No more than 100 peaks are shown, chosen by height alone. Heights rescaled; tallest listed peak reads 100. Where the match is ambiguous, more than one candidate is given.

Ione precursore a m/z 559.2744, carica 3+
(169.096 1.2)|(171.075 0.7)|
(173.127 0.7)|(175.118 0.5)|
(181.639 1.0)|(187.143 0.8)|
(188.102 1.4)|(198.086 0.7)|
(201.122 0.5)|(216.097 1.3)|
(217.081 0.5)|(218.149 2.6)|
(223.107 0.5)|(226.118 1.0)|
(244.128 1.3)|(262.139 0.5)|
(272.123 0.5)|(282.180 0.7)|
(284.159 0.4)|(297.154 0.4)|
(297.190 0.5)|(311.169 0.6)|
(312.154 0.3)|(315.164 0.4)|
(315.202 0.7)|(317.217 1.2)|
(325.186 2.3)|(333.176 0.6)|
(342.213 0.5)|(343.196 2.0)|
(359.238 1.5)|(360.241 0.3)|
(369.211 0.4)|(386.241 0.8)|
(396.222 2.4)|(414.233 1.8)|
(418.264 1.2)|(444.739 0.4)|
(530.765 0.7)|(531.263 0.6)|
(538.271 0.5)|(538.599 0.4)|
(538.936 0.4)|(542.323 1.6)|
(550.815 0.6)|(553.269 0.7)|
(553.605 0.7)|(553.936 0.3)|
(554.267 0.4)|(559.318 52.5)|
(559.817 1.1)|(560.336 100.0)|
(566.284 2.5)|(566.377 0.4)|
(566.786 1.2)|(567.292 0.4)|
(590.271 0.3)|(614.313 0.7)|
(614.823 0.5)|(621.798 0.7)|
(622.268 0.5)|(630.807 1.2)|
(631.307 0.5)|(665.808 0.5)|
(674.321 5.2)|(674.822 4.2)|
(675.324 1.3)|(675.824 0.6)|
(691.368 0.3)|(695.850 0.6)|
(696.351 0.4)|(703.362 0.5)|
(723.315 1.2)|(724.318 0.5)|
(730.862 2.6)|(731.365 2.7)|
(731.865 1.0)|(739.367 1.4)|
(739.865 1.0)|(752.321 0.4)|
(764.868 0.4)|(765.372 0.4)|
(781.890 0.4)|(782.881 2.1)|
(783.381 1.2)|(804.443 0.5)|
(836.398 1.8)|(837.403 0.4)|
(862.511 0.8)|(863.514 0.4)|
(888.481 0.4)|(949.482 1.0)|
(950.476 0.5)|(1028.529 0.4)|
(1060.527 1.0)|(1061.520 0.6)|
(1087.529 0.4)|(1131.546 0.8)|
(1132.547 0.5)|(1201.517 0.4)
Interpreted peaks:
262.14 → y2
333.18 → y3
590.27 → y5
703.36 → y6
888.48 → y7
444.74 → y7++
1060.53 → y9
530.77 → y9++
1131.55 → y10
566.28 → y10++
630.81 → y11++
674.32 → y12++
730.86 → y13++
216.10 → b2
244.13 → y2-H2O
315.16 → y3-H2O
621.80 → y11-H2O++
665.81 → y12-NH3++
198.09 → b2-H2O
311.17 → b3-H2O
312.15 → b3-NH3
188.10 → a2
553.27 → precursor-H2O+++
414.23 → int DK(cam)L
531.26 → y9++ iso1
553.61 → precursor-H2O+++ iso1
553.94 → precursor-H2O+++ iso2
554.27 → precursor-H2O+++ iso3
566.79 → y10++ iso1
567.29 → y10++ iso2
631.31 → y11++ iso1
674.82 → y12++ iso1
675.32 → y12++ iso2
675.82 → y12++ iso3
731.37 → y13++ iso1
731.87 → y13++ iso2
1132.55 → y10 iso1
Proposed sequence: NTISEAGDK(cam)LEQADK, 0.90
Monoisotopic mass: 1674.8061 Da
Explained intensity: 17%
Measured neutral mass: 1674.801 Da

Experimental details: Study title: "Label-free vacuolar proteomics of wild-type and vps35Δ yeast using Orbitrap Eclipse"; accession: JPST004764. The sample originates from Saccharomyces cerevisiae. Conditions of this sample: strain: BY4741; material: isolated vacuoles; genotype: vps35 deletion; time: stationary phase. The peptides result from digestion with trypsin. The spectra come from Orbitrap Eclipse, and fragmentation was by HCD.